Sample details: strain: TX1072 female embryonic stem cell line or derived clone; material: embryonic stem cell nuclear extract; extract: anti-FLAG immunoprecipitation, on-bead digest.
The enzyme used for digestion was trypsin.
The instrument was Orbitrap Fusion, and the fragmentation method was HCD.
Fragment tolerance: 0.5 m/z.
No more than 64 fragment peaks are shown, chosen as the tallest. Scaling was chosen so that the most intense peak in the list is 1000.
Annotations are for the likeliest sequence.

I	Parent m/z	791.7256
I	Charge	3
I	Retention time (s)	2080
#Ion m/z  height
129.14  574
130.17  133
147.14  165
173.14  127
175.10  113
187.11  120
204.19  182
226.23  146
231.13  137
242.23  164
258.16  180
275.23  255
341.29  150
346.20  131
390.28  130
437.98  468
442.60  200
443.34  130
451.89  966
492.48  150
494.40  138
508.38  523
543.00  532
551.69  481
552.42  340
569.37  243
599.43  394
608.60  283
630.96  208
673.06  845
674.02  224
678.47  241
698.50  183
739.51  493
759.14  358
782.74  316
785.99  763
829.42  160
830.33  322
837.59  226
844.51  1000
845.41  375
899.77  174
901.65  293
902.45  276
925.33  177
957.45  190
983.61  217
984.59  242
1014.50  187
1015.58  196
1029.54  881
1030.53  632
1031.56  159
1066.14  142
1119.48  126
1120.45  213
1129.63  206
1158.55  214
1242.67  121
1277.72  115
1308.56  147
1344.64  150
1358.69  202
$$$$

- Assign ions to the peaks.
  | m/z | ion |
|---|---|
| 147.14 | y1 |
| 204.19 | y2 |
| 390.28 | y3 |
| 1029.54 | y9 |
| 1158.55 | y10 |
| 1358.69 | y12 |
| 275.23 | b5^2 |
| 678.47 | b6 |
| 451.89 | b8^2 |
| 1015.58 | b9 |
| 508.38 | b9^2 |
| 551.69 | b10^2 |
| 608.60 | b11^2 |
| 1344.64 | b12 |
| 673.06 | b12^2 |
| 957.45 | b17^2 |
| 129.14 | y1-18 |
| 187.11 | y2-17 |
| 226.23 | b2-18 |
| 543.00 | b10-18^2 |
| 599.43 | b11-18^2 |
| 983.61 | b18-18^2 |
| 1030.53 | y9 isotope |

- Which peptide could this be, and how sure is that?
  SRAFSESHISLEPQNTQAWGK
Chance of being right: 0.99

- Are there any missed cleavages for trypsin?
  Missed cleavages: 1; C-terminal to R2.

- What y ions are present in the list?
  y1, y2, y3, y9, y10 and y12.

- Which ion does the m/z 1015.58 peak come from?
  It is b9 at m/z 1015.58: the first 9 residues (SRAFSESHI), charge 1+.